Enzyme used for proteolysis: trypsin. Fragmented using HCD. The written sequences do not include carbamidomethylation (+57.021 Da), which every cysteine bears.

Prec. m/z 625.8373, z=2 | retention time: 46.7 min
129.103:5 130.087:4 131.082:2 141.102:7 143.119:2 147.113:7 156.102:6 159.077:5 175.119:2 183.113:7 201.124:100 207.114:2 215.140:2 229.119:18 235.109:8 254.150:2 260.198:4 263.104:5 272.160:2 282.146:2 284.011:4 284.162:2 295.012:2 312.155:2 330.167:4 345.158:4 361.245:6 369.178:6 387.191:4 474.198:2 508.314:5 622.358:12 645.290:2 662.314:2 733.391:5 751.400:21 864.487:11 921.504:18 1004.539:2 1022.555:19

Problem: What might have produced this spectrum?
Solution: N[+0.9840]ITGLENFTLK [confident]

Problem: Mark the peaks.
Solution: {"129.103": "y1-18", "130.087": "y1-17", "131.082": "int(TG-28)", "147.113": "y1", "159.077": "int(TG)", "201.124": "a2", "215.140": "int(IT)", "229.119": "b2", "254.150": "int(ITG-18)", "260.198": "y2", "272.160": "int(ITG)", "312.155": "b3-18", "330.167": "b3", "361.245": "y3", "369.178": "b4-18", "387.191": "b4", "508.314": "y4", "622.358": "y5", "733.391": "y6-18", "751.400": "y6", "864.487": "y7", "921.504": "y8", "1004.539": "y9-18", "1022.555": "y9"}

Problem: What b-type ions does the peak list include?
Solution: b2, b3 and b4.

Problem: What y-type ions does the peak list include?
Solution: y1, y2, y3, y4, y5, y6, y7, y8 and y9.

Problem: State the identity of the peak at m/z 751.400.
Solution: m/z 751.400: y6, the last 6 residues (ENFTLK), charge 1+.